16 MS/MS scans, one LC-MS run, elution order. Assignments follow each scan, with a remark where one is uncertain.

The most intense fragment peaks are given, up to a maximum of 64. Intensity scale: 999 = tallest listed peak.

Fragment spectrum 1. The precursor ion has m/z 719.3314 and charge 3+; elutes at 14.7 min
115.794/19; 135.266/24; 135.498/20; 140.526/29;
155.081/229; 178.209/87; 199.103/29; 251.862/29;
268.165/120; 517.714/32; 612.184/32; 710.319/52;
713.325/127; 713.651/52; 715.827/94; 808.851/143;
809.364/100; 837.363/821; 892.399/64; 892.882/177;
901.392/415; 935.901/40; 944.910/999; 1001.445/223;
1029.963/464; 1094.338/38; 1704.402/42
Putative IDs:
1) PGLSQGGETC(+57.02)QQGC(+57.02)PGRNPR, probability 0.90
Mass error: +3.5 ppm
Order taken from the database: G7-E8, T9-R20
What each peak is: 715.83 (y12(2+)) | 808.85 (y14(2+)) | 837.36 (y15(2+)) | 901.39 (y16(2+)) | 944.91 (y17(2+)) | 1001.45 (y18(2+)) | 1029.96 (y19(2+)) | 155.08 (b2) | 268.17 (b3) | 892.88 (y16-NH3(2+)) | 935.90 (y17-H2O(2+)) | 713.33 (parent-H2O(3+)) | 713.65 (parent-NH3(3+)) | 809.36 (y14(2+) 13C)

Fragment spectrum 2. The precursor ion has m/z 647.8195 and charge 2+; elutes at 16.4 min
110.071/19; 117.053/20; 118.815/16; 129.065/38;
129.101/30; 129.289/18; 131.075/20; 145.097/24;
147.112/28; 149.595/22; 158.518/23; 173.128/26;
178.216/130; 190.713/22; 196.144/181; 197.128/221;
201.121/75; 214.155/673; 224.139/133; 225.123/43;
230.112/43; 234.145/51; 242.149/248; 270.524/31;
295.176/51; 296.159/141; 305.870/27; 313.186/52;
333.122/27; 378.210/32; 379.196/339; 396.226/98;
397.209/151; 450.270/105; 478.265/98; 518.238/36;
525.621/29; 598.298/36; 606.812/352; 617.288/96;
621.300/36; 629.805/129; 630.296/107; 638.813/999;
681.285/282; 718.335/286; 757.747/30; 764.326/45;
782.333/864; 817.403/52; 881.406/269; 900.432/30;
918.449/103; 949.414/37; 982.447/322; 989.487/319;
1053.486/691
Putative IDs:
1) QIATVTGNM(+15.99)ESK, probability 0.99
Mass error: +0.8 ppm
Order taken from the database: Q1-I2, G7-E10
What each peak is: 147.11 (y1) | 234.15 (y2) | 681.29 (y6) | 782.33 (y7) | 881.41 (y8) | 982.45 (y9) | 1053.49 (y10) | 242.15 (b2) | 313.19 (b3) | 129.10 (y1-H2O) | 617.29 (y6-CH4SO) | 718.34 (y7-CH4SO) | 764.33 (y7-H2O) | 817.40 (y8-CH4SO) | 918.45 (y9-CH4SO) | 989.49 (y10-CH4SO) | 518.24 (y10-H2O(2+)) | 224.14 (b2-H2O) | 225.12 (b2-NH3) | 295.18 (b3-H2O) | 296.16 (b3-NH3) | 396.23 (b4-H2O) | 397.21 (b4-NH3) | 214.16 (a2) | 638.81 (parent-H2O(2+)) | 173.13 (internal TV-CO) | 201.12 (internal TV)

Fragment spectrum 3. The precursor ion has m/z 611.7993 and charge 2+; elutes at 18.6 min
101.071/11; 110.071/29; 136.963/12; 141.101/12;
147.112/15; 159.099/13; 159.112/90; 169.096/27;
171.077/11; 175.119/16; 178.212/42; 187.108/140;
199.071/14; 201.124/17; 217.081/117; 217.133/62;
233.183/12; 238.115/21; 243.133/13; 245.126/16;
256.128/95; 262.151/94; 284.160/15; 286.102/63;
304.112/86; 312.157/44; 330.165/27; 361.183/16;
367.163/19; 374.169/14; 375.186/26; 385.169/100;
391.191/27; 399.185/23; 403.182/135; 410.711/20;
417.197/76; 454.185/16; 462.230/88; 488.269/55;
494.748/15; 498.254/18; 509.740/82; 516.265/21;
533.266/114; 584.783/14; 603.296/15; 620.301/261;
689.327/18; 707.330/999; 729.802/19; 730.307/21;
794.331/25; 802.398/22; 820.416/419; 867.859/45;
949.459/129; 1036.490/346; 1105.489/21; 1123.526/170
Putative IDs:
1) VSSEISSAAESR, probability 0.99
Mass error: +0.3 ppm
Order taken from the database: none
What each peak is: 175.12 (y1) | 262.15 (y2) | 391.19 (y3) | 462.23 (y4) | 533.27 (y5) | 620.30 (y6) | 707.33 (y7) | 820.42 (y8) | 410.71 (y8(2+)) | 949.46 (y9) | 1036.49 (y10) | 1123.53 (y11) | 187.11 (b2) | 403.18 (b4) | 516.27 (b5) | 603.30 (b6) | 245.13 (y2-NH3) | 374.17 (y3-NH3) | 689.33 (y7-H2O) | 802.40 (y8-H2O) | 509.74 (y10-H2O(2+)) | 169.10 (b2-H2O) | 256.13 (b3-H2O) | 385.17 (b4-H2O) | 498.25 (b5-H2O) | 159.11 (a2) | 375.19 (a4) | 488.27 (a5) | 199.07 (internal SE-H2O) | 201.12 (internal IS) | 217.08 (internal SE) | 243.13 (internal EI) | 286.10 (internal SSE-H2O) | 304.11 (internal SSE) | 312.16 (internal SEI-H2O) | 330.17 (internal SEI) | 417.20 (internal SSEI)

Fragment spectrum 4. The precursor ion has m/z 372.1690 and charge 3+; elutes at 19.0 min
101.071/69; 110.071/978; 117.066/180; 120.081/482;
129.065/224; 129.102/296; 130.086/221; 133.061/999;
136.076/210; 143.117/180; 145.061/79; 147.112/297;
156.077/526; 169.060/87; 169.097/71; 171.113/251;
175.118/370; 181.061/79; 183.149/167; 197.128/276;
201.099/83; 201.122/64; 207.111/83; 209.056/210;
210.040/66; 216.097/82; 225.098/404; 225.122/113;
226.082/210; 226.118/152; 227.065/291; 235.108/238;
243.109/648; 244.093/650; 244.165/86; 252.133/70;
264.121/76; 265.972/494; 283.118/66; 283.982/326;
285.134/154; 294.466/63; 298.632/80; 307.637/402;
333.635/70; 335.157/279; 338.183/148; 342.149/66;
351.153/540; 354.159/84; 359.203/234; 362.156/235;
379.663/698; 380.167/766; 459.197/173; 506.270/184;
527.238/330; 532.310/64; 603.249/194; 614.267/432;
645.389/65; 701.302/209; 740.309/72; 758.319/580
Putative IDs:
1) NELGSSFHSH, probability 0.60
2) DQLGSSFHSH, probability 0.30
What each peak is under the best match: 156.08 (y1) | 243.11 (y2) | 380.17 (y3) | 527.24 (y4) | 264.12 (y4(2+)) | 614.27 (y5) | 307.64 (y5(2+)) | 701.30 (y6) | 351.15 (y6(2+)) | 758.32 (y7) | 379.66 (y7(2+)) | 244.09 (b2) | 225.10 (y2-H2O) | 362.16 (y3-H2O) | 298.63 (y5-H2O(2+)) | 342.15 (y6-H2O(2+)) | 740.31 (y7-H2O) | 226.08 (b2-H2O) | 227.07 (b2-NH3) | 216.10 (a2) | 117.07 (internal GS-CO) | 143.12 (internal LG-CO) | 145.06 (internal GS) | 171.11 (internal LG) | 207.11 (internal SF-CO) | 235.11 (internal SF) | 285.13 (internal FH) | 459.20 (internal SSFH) | 110.07 (imm. H) | 120.08 (imm. F)

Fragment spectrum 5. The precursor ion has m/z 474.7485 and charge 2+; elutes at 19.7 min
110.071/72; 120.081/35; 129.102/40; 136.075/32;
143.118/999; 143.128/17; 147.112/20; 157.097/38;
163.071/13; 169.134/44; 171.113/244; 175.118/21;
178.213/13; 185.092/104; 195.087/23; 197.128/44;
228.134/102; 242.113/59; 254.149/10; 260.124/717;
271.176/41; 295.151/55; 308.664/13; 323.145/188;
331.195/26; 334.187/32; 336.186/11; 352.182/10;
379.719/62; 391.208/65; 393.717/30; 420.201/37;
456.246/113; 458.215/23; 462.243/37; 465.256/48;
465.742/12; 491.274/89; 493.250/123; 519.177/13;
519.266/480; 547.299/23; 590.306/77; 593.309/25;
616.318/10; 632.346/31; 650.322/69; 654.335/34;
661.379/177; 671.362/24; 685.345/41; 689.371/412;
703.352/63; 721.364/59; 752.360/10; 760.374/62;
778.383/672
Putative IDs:
1) GLGAGHPVPSG, probability 0.99
Mass error: -0.0 ppm
Order taken from the database: G1-L2, S10-G11
What each peak is: 163.07 (y2) | 260.12 (y3) | 456.25 (y5) | 593.31 (y6) | 650.32 (y7) | 721.36 (y8) | 778.38 (y9) | 171.11 (b2) | 228.13 (b3) | 493.25 (b6) | 590.31 (b7) | 689.37 (b8) | 393.72 (b9(2+)) | 242.11 (y3-H2O) | 703.35 (y8-H2O) | 352.18 (y8-H2O(2+)) | 760.37 (y9-H2O) | 671.36 (b8-H2O) | 336.19 (b8-H2O(2+)) | 143.12 (a2) | 465.26 (a6) | 661.38 (a8) | 465.74 (parent-H2O(2+)) | 157.10 (internal PS-CO) | 169.13 (internal PV-CO) | 185.09 (internal PS) | 195.09 (internal GH) | 197.13 (internal PV) | 323.15 (internal GAGH) | 334.19 (internal HPV) | 391.21 (internal GHPV) | 110.07 (imm. H)

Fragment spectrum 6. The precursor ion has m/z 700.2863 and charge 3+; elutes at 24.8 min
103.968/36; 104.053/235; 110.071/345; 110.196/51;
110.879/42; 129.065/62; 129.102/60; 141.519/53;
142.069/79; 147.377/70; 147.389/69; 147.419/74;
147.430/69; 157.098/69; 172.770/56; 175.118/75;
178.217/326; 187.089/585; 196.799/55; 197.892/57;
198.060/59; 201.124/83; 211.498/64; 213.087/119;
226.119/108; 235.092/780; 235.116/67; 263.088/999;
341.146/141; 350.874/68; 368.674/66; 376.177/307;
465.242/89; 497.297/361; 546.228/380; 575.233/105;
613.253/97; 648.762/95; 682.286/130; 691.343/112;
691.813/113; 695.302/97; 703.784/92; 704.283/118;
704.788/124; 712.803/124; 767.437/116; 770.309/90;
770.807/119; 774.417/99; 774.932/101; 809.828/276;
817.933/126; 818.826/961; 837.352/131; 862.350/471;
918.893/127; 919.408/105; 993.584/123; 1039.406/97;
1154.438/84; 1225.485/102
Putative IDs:
1) MMLSPDQAADSDHPSSAHSD, probability 0.99
Mass error: +0.1 ppm
Order taken from the database: S11-D12, H13-D20
What each peak is: 837.35 (y8) | 1039.41 (y10) | 1154.44 (y11) | 1225.49 (y12) | 613.25 (y12(2+)) | 648.76 (y13(2+)) | 712.80 (y14(2+)) | 770.31 (y15(2+)) | 818.83 (y16(2+)) | 862.35 (y17(2+)) | 575.23 (y17(3+)) | 918.89 (y18(2+)) | 263.09 (b2) | 376.18 (b3) | 682.29 (y7-H2O) | 703.78 (y14-H2O(2+)) | 704.28 (y14-NH3(2+)) | 809.83 (y16-H2O(2+)) | 235.09 (a2) | 201.12 (internal LS) | 213.09 (internal PD) | 341.15 (internal PDQ) | 104.05 (imm. M) | 110.07 (imm. H) | 704.79 (y14-NH3(2+) 13C) | 770.81 (y15(2+) 13C) | 919.41 (y18(2+) 13C)

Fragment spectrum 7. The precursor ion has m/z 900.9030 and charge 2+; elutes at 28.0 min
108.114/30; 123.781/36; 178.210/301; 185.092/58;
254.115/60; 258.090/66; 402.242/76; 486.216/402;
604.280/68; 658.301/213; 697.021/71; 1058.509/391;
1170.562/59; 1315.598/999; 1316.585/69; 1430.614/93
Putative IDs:
1) PSSVDPC(+57.02)PDEISDVQR, probability 0.90
Mass error: -4.5 ppm
Order taken from the database: P1-S2, S3-V4, P6-C7, P8-D13, V14-R16
What each peak is: 402.24 (y3) | 1058.51 (y9) | 1315.60 (y11) | 658.30 (y11(2+)) | 1430.61 (y12) | 185.09 (b2) | 486.22 (b5) | 254.12 (b3-H2O) | 258.09 (internal PC(+57.02)) | 1316.59 (y11 13C)

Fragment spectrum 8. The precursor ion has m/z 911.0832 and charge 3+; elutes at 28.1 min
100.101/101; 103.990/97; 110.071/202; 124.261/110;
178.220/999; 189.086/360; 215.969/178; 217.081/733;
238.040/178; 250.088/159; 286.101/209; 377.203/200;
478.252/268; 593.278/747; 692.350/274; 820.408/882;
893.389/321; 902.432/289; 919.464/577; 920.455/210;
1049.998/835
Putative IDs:
1) SESESLPEHC(+57.02)LSGPSSQVQVDTTEK, probability 0.90
Mass error: -0.5 ppm
Order taken from the database: S1-E2, S3-L6, P7-Q17, T23-K25
What each peak is: 377.20 (y3) | 478.25 (y4) | 593.28 (y5) | 692.35 (y6) | 820.41 (y7) | 919.46 (y8) | 1050.00 (y19(2+)) | 217.08 (b2) | 902.43 (y8-NH3) | 286.10 (b3-H2O) | 189.09 (a2) | 110.07 (imm. H) | 920.46 (y8 13C)

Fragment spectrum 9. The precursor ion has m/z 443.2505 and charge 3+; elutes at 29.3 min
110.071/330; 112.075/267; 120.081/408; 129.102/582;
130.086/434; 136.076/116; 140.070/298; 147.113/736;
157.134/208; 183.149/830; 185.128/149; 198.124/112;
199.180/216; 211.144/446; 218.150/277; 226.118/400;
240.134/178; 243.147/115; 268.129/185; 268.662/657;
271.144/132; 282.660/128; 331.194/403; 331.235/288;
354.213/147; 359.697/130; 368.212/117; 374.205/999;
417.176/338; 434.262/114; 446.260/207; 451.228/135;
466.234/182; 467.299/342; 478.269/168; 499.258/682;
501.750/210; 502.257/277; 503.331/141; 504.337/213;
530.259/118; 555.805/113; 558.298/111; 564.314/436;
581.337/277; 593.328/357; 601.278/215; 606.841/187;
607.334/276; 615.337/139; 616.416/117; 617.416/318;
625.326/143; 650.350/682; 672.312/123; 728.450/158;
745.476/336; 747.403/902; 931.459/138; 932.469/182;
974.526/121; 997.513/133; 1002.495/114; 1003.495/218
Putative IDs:
1) PQKLNPGFDLAK, probability 0.99
Mass error: +0.1 ppm
Order taken from the database: P1-Q2
What each peak is: 147.11 (y1) | 218.15 (y2) | 331.24 (y3) | 446.26 (y4) | 593.33 (y5) | 650.35 (y6) | 747.40 (y7) | 374.21 (y7(2+)) | 974.53 (y9) | 226.12 (b2) | 354.21 (b3) | 467.30 (b4) | 581.34 (b5) | 368.21 (b7(2+)) | 997.51 (b9) | 499.26 (b9(2+)) | 555.81 (b10(2+)) | 129.10 (y1-H2O) | 130.09 (y1-NH3) | 606.84 (y11-H2O(2+)) | 607.33 (y11-NH3(2+)) | 564.31 (b5-NH3) | 282.66 (b5-NH3(2+)) | 359.70 (b7-NH3(2+)) | 198.12 (a2) | 157.13 (internal LA-CO) | 185.13 (internal LA) | 417.18 (internal PGFD) | 530.26 (internal PGFDL) | 120.08 (imm. F)

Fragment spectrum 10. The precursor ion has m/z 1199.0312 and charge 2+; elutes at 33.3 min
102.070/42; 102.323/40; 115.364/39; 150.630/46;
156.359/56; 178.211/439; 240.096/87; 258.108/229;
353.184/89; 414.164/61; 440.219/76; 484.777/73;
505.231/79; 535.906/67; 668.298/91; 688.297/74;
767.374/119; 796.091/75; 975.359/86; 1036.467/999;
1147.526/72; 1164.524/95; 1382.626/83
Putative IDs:
1) EQISSEPEDFAQPGDVYSQRD, probability 0.90
Mass error: +3.1 ppm
Order taken from the database: E1-Q2, I3-D9, F10-A11, P13-V16, S18-D21
What each peak is: 505.23 (y4) | 668.30 (y5) | 1036.47 (y9) | 1164.52 (y10) | 1382.63 (y12) | 258.11 (b2) | 240.10 (b2-H2O) | 353.18 (b3-H2O) | 688.30 (internal PEDFAQ)

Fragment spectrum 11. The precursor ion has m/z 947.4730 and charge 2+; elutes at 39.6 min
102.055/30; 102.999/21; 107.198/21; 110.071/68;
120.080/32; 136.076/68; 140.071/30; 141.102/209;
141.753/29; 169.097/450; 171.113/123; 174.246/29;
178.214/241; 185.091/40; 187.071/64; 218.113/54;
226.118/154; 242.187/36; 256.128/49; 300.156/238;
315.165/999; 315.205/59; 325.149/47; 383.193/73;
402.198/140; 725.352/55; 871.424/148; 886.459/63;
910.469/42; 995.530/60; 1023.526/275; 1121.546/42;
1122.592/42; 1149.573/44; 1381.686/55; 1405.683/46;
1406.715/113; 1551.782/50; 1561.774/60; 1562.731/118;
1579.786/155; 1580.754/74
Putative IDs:
1) LGELTMQLHPVADSSPAGA, probability 0.99
Mass error: +0.7 ppm
Order taken from the database: L1-G2, L4-Q7, P10-D13, A17-A19
What each peak is: 218.11 (y3) | 315.17 (y4) | 402.20 (y5) | 871.42 (y10) | 1121.55 (y12) | 171.11 (b2) | 300.16 (b3) | 886.46 (b8) | 1023.53 (b9) | 1405.68 (b13) | 1579.79 (b15) | 1561.77 (b15-H2O) | 1562.73 (b15-NH3) | 995.53 (a9) | 1551.78 (a15) | 141.10 (internal PA-CO) | 169.10 (internal PA) | 185.09 (internal SP) | 187.07 (internal GE) | 226.12 (internal PAG) | 256.13 (internal SPA) | 383.19 (internal PVAD) | 102.06 (imm. E) | 110.07 (imm. H)

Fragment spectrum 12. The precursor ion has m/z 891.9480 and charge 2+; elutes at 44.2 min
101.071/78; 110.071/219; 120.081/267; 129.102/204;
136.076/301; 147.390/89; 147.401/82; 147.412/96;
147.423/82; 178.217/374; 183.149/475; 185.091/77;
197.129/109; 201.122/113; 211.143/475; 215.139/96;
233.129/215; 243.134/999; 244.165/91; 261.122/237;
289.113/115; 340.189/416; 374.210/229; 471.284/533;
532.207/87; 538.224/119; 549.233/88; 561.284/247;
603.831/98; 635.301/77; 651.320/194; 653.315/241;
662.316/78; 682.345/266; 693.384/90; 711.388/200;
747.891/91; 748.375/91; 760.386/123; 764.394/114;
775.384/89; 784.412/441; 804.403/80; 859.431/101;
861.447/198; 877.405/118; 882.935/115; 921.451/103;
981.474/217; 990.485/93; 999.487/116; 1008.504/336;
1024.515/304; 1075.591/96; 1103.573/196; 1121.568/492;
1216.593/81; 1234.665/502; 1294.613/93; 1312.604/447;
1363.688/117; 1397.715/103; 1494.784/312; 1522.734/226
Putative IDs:
1) SSNPYLLSHPSEPLEL, probability 0.99
Mass error: -1.2 ppm
Order taken from the database: S1-N3, P10-E12, P13-L14, E15-L16
What each peak is: 471.28 (y4) | 784.41 (y7) | 921.45 (y8) | 1008.50 (y9) | 1121.57 (y10) | 561.28 (y10(2+)) | 1234.67 (y11) | 1397.72 (y12) | 1494.78 (y13) | 747.89 (y13(2+)) | 289.11 (b3) | 549.23 (b5) | 662.32 (b6) | 775.38 (b7) | 999.49 (b9) | 1312.60 (b12) | 1522.73 (b14) | 243.13 (y2-H2O) | 990.49 (y9-H2O) | 1103.57 (y10-H2O) | 532.21 (b5-NH3) | 981.47 (b9-H2O) | 1294.61 (b12-H2O) | 261.12 (a3) | 882.94 (parent-H2O(2+)) | 183.15 (internal PL-CO) | 185.09 (internal PS) | 201.12 (internal LS) | 211.14 (internal PL) | 340.19 (internal EPL) | 374.21 (internal PYL) | 653.32 (internal PSEPLE) | 711.39 (internal PYLLSH) | 110.07 (imm. H) | 136.08 (imm. Y)

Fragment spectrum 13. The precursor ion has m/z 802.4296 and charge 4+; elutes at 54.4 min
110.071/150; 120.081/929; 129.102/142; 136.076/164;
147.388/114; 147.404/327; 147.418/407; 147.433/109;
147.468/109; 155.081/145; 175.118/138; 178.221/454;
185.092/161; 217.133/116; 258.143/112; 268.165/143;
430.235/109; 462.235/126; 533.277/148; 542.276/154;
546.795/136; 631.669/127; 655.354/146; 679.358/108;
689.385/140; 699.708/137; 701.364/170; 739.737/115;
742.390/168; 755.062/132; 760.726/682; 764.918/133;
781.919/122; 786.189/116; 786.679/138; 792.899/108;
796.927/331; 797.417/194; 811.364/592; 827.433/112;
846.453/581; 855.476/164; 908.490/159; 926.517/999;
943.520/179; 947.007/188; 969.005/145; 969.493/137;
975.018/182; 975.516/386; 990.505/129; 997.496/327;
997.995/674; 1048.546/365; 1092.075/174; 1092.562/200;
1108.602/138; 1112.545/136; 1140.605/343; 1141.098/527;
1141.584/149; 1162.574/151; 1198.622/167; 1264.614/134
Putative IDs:
1) VSFAHLSLAPSFGSLVALKELDM(+15.99)HGIFFR with an M+1 precursor, probability 0.90
Order taken from the database: V1-H5, G13-S14, A17-D22, M23-F28
What each peak is: 175.12 (y1) | 462.24 (y7(2+)) | 796.93 (y13(2+)) | 846.45 (y14(2+)) | 975.02 (y17(2+)) | 1048.55 (y18(2+)) | 1092.08 (y19(2+)) | 1140.61 (y20(2+)) | 760.73 (y20(3+)) | 542.28 (b5) | 655.35 (b6) | 742.39 (b7) | 855.48 (b8) | 926.52 (b9) | 701.36 (b14(2+)) | 430.24 (y7-CH4SO(2+)) | 764.92 (y13-CH4SO(2+)) | 1108.60 (y20-CH4SO(2+)) | 908.49 (b9-H2O) | 1092.56 (b11-H2O) | 546.80 (b11-H2O(2+)) | 786.19 (parent-CH4SO(4+)) | 185.09 (internal PS) | 258.14 (internal KE) | 110.07 (imm. H) | 120.08 (imm. F) | 797.42 (y13(2+) 13C) | 975.52 (y17(2+) 13C) | 1141.10 (y20(2+) 13C) | 1141.58 (y20(2+) 13C2)

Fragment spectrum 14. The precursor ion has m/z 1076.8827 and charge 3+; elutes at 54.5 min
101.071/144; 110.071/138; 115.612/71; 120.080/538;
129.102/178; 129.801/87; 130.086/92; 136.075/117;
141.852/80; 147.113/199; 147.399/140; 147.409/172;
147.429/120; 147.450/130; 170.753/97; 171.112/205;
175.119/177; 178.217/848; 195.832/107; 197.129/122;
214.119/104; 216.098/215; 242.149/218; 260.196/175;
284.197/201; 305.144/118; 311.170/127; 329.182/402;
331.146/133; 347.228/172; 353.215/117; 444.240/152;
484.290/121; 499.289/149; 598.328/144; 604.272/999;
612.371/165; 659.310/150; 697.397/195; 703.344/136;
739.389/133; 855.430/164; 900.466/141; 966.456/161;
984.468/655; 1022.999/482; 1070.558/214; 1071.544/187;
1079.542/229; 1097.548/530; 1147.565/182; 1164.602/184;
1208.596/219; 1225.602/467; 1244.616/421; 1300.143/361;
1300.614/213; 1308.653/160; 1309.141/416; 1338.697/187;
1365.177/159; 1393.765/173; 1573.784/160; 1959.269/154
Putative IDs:
1) VALSQLQC(+57.02)GLLGSAEQSFLQLEQENHSLK with an M+1 precursor, probability 0.90
Order taken from the database: V1-A2, S4-Q5, G9-L10, G12-F18, Q23-E24
What each peak is: 147.11 (y1) | 260.20 (y2) | 347.23 (y3) | 484.29 (y4) | 598.33 (y5) | 855.43 (y7) | 984.47 (y8) | 1097.55 (y9) | 1225.60 (y10) | 1338.70 (y11) | 1023.00 (y18(2+)) | 1079.54 (y19(2+)) | 1164.60 (y21(2+)) | 1244.62 (y22(2+)) | 1308.65 (y23(2+)) | 1365.18 (y24(2+)) | 171.11 (b2) | 284.20 (b3) | 499.29 (b5) | 612.37 (b6) | 900.47 (b8) | 1070.56 (b10) | 129.10 (y1-H2O) | 130.09 (y1-NH3) | 966.46 (y8-H2O) | 1208.60 (y10-NH3) | 1300.14 (y23-NH3(2+)) | 353.22 (b4-H2O) | 216.10 (internal SQ) | 242.15 (internal QL) | 311.17 (internal LSQ-H2O) | 329.18 (internal LSQ) | 331.15 (internal C(+57.02)GL) | 101.07 (imm. Q) | 110.07 (imm. H) | 120.08 (imm. F) | 1071.54 (b10 13C) | 1309.14 (y23(2+) 13C)

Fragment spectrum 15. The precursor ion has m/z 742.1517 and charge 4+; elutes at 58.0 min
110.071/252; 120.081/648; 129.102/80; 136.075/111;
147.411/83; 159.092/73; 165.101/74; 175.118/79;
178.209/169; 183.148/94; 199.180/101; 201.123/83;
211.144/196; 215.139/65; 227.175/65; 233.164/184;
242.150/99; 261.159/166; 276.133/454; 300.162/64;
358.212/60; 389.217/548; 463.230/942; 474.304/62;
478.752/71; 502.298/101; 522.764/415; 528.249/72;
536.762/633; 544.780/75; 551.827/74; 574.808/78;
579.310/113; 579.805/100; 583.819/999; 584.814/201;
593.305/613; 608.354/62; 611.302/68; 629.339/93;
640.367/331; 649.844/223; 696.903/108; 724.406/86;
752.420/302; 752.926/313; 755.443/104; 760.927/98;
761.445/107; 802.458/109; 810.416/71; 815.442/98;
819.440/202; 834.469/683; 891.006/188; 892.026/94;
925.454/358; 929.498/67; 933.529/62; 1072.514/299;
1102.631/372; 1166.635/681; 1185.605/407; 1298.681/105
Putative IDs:
1) PPLHGPPNDFLIFQIIPLHSLSIM(+15.99)PR, probability 0.90
Mass error: -9.1 ppm
Order taken from the database: P1-P6, P7-N8, P17-L18, S20-P25
What each peak is: 175.12 (y1) | 819.44 (y7) | 478.75 (y8(2+)) | 1166.64 (y10) | 583.82 (y10(2+)) | 640.37 (y11(2+)) | 696.90 (y12(2+)) | 760.93 (y13(2+)) | 834.47 (y14(2+)) | 891.01 (y15(2+)) | 300.16 (b6(2+)) | 810.42 (b8) | 925.45 (b9) | 463.23 (b9(2+)) | 1072.51 (b10) | 536.76 (b10(2+)) | 1185.61 (b11) | 593.31 (b11(2+)) | 1298.68 (b12) | 649.84 (b12(2+)) | 755.44 (y7-CH4SO) | 1102.63 (y10-CH4SO) | 551.83 (y10-CH4SO(2+)) | 574.81 (y10-H2O(2+)) | 608.35 (y11-CH4SO(2+)) | 752.42 (y13-NH3(2+)) | 802.46 (y14-CH4SO(2+)) | 528.25 (b10-NH3(2+)) | 183.15 (internal PL-CO) | 199.18 (internal LI-CO) | 201.12 (internal SL) | 211.14 (internal PL) | 227.18 (internal LI) | 233.16 (internal FL-CO) | 242.15 (internal QI) | 261.16 (internal FL) | 276.13 (internal FQ) | 389.22 (internal IFQ) | 502.30 (internal LIFQ) | 110.07 (imm. H) | 120.08 (imm. F) | 752.93 (y13-NH3(2+) 13C)

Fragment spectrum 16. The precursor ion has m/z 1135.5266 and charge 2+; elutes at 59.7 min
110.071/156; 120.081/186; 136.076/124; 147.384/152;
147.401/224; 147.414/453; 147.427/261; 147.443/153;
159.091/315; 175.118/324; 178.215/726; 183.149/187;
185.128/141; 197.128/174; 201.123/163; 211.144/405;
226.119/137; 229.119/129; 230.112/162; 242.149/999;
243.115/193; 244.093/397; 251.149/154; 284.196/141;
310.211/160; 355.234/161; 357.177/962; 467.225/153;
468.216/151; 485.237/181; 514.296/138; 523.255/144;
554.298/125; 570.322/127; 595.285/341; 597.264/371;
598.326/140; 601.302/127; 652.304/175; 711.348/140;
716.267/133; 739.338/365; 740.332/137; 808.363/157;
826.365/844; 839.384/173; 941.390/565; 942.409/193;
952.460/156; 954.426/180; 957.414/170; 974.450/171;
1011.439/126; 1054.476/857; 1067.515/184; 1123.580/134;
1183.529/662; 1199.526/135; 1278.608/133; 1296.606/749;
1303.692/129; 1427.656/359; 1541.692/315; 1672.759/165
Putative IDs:
1) GALQDLMNMLELDSSGHLDGPG, probability 0.99
Mass error: +1.4 ppm
Order taken from the database: G1-L3, Q4-D5, H17-D19, G20-G22
What each peak is: 230.11 (y3) | 595.29 (y6) | 652.30 (y7) | 739.34 (y8) | 826.37 (y9) | 941.39 (y10) | 1054.48 (y11) | 1183.53 (y12) | 1296.61 (y13) | 1427.66 (y14) | 1541.69 (y15) | 1672.76 (y16) | 242.15 (b3) | 485.24 (b5) | 598.33 (b6) | 974.45 (b9) | 808.36 (y9-H2O) | 1278.61 (y13-H2O) | 942.41 (y18-NH3(2+)) | 467.23 (b5-H2O) | 468.22 (b5-NH3) | 711.35 (b7-H2O) | 957.41 (b9-NH3) | 1199.53 (b11-NH3) | 954.43 (b18-H2O(2+)) | 570.32 (a6) | 185.13 (internal AL) | 201.12 (internal DL-CO) | 229.12 (internal DL) | 244.09 (internal QD) | 251.15 (internal HL) | 357.18 (internal LQD) | 110.07 (imm. H) | 740.33 (y8 13C)

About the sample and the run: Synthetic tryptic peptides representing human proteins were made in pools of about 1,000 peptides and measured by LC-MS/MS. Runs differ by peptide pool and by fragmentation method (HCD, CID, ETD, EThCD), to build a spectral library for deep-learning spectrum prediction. The sample: run type: standard; material: synthetic tryptic peptide pool. MS/MS on Orbitrap Fusion ETD, fragmentation by HCD. These are synthetic peptides, not a digest.